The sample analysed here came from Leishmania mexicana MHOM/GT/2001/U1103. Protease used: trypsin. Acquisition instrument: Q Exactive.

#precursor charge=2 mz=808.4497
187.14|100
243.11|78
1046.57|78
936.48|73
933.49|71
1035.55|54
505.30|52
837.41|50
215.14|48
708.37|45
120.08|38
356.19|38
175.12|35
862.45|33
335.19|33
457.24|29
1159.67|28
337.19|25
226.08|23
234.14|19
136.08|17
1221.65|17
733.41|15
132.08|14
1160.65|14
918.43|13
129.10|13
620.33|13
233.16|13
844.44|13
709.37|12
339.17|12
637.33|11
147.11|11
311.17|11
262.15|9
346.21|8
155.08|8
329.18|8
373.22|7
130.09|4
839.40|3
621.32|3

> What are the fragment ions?
187.14: a2, 243.11: internal NQ, 1046.57: y10, 933.49: y9, 505.30: y5, 215.14: b2, 356.19: internal INQ, 862.45: y8, 335.19: y3, 457.24: b4, 234.14: y2, 733.41: y7, 129.10: y1-H2O, 620.33: y6, 844.44: y8-H2O, 147.11: y1, 311.17: b3-H2O, 329.18: b3, 130.09: y1-NH3

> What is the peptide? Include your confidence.
TINQLLAELDGLTSK (prob. 0.99)

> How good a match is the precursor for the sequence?
The theoretical value, m/z 808.4487, yields a relative error of +1.2 ppm.